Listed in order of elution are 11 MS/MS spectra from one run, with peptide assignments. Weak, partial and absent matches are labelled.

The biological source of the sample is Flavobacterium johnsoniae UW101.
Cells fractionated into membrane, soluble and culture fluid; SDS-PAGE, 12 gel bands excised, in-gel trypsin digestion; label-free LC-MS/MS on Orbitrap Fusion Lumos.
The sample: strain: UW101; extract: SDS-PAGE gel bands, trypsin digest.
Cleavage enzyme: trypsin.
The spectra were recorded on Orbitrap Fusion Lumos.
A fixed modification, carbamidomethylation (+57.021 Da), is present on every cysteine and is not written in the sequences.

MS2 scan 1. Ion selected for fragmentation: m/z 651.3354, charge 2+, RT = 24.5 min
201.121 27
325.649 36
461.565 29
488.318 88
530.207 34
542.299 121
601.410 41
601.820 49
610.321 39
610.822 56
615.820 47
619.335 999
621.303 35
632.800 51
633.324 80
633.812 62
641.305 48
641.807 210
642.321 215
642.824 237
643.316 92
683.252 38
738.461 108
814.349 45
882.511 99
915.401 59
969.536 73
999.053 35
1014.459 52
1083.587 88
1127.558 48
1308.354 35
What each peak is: 488.318: y4 | 601.410: y5 | 738.461: y6 | 882.511: y8 | 969.536: y9 | 1083.587: y10 | 542.299: y10^2+ | 615.820: y11^2+ | 814.349: b8 | 915.401: b9 | 1014.459: b10 | 1127.558: b11 | 683.252: b7-H2O | 619.335: prec-CH4SO^2+ | 642.321: prec-H2O^2+ | 642.824: prec-NH3^2+ | 201.121: internal TV
Sequence: AM[Oxidation]NSGSHLTVLR - secure
Modifications: oxidation on M2
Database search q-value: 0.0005
Residues the ladder does not order: G5-S6

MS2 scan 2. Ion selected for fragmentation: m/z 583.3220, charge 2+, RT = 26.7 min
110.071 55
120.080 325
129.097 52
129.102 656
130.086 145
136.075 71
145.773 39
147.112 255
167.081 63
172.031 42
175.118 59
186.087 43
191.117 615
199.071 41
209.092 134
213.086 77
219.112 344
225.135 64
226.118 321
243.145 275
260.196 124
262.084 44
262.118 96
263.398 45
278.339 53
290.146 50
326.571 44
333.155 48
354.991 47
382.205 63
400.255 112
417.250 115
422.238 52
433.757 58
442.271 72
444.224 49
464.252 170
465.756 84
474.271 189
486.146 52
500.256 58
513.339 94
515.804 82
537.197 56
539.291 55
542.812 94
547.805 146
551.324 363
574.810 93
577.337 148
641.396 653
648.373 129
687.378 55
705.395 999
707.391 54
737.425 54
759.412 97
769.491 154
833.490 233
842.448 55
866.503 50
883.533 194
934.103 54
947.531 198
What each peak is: 147.112: y1 | 260.196: y2 | 464.252: y4 | 577.337: y5 | 648.373: y6 | 705.395: y7 | 833.490: y8 | 417.250: y8^2+ | 947.531: y9 | 474.271: y9^2+ | 547.805: y10^2+ | 219.112: b2 | 333.155: b3 | 759.412: b8 | 129.102: y1-H2O | 130.086: y1-NH3 | 400.255: y4-CH4SO | 513.339: y5-CH4SO | 641.396: y7-CH4SO | 769.491: y8-CH4SO | 883.533: y9-CH4SO | 442.271: y9-CH4SO^2+ | 465.756: y9-NH3^2+ | 515.804: y10-CH4SO^2+ | 539.291: y10-NH3^2+ | 444.224: b4-NH3 | 500.256: b5-H2O | 842.448: b9-CH4SO | 191.117: a2 | 551.324: prec-CH4SO^2+ | 574.810: prec-NH3^2+ | 243.145: internal NK | 262.118: internal FN | 120.080: F immonium
Sequence: AFNKGALGM[Oxidation]LK - secure
Modifications: oxidation on M9
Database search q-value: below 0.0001
Residues the ladder does not order: none

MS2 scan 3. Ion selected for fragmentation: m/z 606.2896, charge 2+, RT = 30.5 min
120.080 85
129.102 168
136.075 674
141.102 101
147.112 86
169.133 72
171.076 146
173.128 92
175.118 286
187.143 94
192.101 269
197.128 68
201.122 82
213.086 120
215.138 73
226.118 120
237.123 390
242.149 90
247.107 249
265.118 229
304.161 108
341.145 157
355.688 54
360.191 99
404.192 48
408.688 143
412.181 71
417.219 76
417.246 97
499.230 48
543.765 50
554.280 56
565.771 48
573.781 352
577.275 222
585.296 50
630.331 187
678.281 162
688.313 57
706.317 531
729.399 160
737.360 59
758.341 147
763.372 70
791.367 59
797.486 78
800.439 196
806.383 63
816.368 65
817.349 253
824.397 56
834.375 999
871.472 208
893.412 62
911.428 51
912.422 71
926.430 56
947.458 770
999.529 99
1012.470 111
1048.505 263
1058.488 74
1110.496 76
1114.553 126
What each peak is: 175.118: y1 | 304.161: y2 | 417.246: y3 | 577.275: y4 | 706.317: y5 | 834.375: y6 | 947.458: y7 | 1048.505: y8 | 265.118: b2 | 688.313: y5-H2O | 816.368: y6-H2O | 817.349: y6-NH3 | 408.688: y6-H2O^2+ | 247.107: b2-H2O | 360.191: b3-H2O | 237.123: a2 | 187.143: internal TI-CO | 197.128: internal TI-H2O | 215.138: internal TI | 242.149: internal IQ | 136.075: Y immonium
Sequence: YTIQECIER - secure
Modifications: only the fixed ones
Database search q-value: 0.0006
Residues the ladder does not order: none

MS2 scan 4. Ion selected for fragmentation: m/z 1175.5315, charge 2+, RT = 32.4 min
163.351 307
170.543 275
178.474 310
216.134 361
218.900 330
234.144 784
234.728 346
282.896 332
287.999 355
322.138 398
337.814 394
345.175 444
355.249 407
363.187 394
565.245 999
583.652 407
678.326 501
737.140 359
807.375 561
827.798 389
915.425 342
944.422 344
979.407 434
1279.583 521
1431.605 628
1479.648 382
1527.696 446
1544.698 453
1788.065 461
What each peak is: 234.144: y2 | 363.187: y3 | 565.245: y5 | 678.326: y6 | 807.375: y7 | 1279.583: y11 | 1544.698: y13 | 322.138: b3 | 216.134: y2-H2O | 345.175: y3-H2O
Sequence: AYSLENQHQNNMIELSDESK - probable
Modifications: none
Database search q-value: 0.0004
Residues the ladder does not order: A1-S3, L4-Q7, H8-Q9, N10-I13, S16-D17, S19-K20

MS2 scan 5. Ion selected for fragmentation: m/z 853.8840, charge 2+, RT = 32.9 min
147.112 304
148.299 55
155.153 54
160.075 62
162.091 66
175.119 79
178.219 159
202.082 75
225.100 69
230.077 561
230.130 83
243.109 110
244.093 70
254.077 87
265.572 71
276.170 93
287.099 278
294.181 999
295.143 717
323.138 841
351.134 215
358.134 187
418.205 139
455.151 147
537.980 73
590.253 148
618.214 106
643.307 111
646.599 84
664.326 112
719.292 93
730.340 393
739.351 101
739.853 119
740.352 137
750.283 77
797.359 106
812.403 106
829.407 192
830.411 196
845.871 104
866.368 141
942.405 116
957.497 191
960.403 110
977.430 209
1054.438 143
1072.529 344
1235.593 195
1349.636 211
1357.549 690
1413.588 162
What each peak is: 147.112: y1 | 294.181: y2 | 643.307: y5 | 730.340: y6 | 829.407: y7 | 957.497: y8 | 1072.529: y9 | 1235.593: y10 | 1349.636: y11 | 739.351: y13^2+ | 230.077: b2 | 287.099: b3 | 358.134: b4 | 977.430: b9 | 1413.588: b13 | 276.170: y2-H2O | 455.151: b5-NH3 | 618.214: b6-NH3 | 960.403: b9-NH3 | 202.082: a2 | 243.109: internal GAN | 244.093: internal DGA | 739.853: y13^2+ isotope | 740.352: y13^2+ 2nd isotope | 830.411: y7 isotope
Sequence: NDGANYDKVSSFDFK - secure
Modifications: none
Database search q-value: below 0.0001
Residues the ladder does not order: N1-D2, S11-D13

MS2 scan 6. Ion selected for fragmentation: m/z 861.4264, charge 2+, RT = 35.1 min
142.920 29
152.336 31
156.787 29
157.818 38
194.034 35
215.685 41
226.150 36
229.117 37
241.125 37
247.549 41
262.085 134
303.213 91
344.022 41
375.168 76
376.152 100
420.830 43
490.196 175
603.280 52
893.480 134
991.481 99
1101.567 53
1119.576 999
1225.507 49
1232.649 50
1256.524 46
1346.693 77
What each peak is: 303.213: y2 | 893.480: y8 | 1119.576: y10 | 1232.649: y11 | 1346.693: y12 | 229.117: b2 | 376.152: b3 | 490.196: b4 | 603.280: b5 | 1101.567: y10-H2O | 262.085: internal M[Oxidation]N | 375.168: internal LM[Oxidation]N
Sequence: DLM[Oxidation]NIPEGATFVDRK - probable
Modifications: oxidation on M3
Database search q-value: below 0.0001
Residues the ladder does not order: D1-L2, P6-E7, G8-D13, R14-K15

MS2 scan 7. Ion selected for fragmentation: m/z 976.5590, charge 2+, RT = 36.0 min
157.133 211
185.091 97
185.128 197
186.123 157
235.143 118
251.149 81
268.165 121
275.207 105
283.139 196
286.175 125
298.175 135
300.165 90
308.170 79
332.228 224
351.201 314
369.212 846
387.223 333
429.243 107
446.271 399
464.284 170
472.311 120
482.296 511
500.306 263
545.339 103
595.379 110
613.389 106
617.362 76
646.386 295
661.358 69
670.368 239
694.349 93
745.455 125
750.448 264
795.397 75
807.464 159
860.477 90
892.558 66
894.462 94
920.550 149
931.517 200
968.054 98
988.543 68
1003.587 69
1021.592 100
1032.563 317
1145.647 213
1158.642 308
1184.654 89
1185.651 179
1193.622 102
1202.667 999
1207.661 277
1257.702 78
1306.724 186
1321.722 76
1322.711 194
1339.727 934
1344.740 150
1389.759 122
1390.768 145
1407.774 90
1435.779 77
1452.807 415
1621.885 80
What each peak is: 275.207: y2 | 332.228: y3 | 446.271: y4 | 545.339: y5 | 646.386: y6 | 745.455: y7 | 931.517: y9 | 1032.563: y10 | 1145.647: y11 | 1202.667: y12 | 1339.727: y13 | 670.368: y13^2+ | 1452.807: y14 | 185.128: b2 | 286.175: b3 | 387.223: b4 | 500.306: b5 | 613.389: b6 | 750.448: b7 | 807.464: b8 | 920.550: b9 | 1021.592: b10 | 1207.661: b12 | 1306.724: b13 | 1407.774: b14 | 429.243: y4-NH3 | 1184.654: y12-H2O | 1185.651: y12-NH3 | 1321.722: y13-H2O | 1322.711: y13-NH3 | 661.358: y13-H2O^2+ | 1435.779: y14-NH3 | 268.165: b3-H2O | 369.212: b4-H2O | 482.296: b5-H2O | 595.379: b6-H2O | 1003.587: b10-H2O | 1389.759: b14-H2O | 157.133: a2 | 472.311: a5 | 892.558: a9 | 186.123: internal GK | 251.149: internal LH | 300.165: internal NGK | 308.170: internal LHG | 1390.768: b14-H2O isotope
Sequence: AITTILHGLTGEVTVNGKK - secure
Modifications: none
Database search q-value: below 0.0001
Residues the ladder does not order: A1-I2, G11-E12

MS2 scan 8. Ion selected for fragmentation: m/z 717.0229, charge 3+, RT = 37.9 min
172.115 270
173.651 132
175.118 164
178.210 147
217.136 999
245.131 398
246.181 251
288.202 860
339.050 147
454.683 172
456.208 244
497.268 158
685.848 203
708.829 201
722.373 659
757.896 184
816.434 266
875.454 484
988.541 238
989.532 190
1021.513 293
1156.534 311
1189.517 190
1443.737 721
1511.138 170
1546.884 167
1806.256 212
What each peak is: 175.118: y1 | 288.202: y2 | 875.454: y7 | 988.541: y8 | 1443.737: y13 | 722.373: y13^2+ | 757.896: y14^2+ | 245.131: b2 | 217.136: a2 | 456.208: internal PDSGV
Sequence: MLAGDFAPDSGVISQEKDIR - probable
Modifications: none
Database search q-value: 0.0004
Residues the ladder does not order: M1-L2, A3-F6, P8-V12, S14-D18

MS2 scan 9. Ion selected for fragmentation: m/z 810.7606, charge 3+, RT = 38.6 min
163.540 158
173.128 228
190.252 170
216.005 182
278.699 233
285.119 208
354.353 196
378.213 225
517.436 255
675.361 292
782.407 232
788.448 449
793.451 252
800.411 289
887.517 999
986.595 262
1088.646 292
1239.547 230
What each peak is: 675.361: y6 | 788.448: y7 | 887.517: y8 | 800.411: b7 | 782.407: b7-H2O
Sequence: EDVKQTVVNESNTVVLTDAQLK - uncertain

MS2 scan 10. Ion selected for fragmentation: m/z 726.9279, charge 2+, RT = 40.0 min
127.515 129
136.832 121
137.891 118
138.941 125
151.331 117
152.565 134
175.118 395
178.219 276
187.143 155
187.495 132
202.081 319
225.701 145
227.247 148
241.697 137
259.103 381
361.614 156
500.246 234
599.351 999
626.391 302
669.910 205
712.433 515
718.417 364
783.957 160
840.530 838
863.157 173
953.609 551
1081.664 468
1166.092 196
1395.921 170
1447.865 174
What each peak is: 175.118: y1 | 599.351: y5 | 712.433: y6 | 840.530: y7 | 953.609: y8 | 1081.664: y9 | 626.391: y11^2+ | 669.910: y12^2+ | 202.081: b2 | 259.103: b3 | 500.246: b5 | 718.417: prec-NH3^2+
Sequence: NSGLQLKIPLVDR - secure
Modifications: none
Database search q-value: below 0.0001
Residues the ladder does not order: P9-D12

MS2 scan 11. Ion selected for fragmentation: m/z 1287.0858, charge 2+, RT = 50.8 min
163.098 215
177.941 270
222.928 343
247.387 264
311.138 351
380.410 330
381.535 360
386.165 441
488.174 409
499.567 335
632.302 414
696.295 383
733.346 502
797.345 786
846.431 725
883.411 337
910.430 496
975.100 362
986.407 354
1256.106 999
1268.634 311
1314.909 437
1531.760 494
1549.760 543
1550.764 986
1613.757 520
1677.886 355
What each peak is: 696.295: y7 | 910.430: y9 | 1613.757: y15 | 386.165: b4 | 797.345: b7 | 632.302: y7-CH4SO | 733.346: y8-CH4SO | 846.431: y9-CH4SO | 1549.760: y15-CH4SO | 1550.764: y15-CH4SO isotope
Sequence: VGNDTYFYPQSFMILTGSNM[Oxidation]SGK - uncertain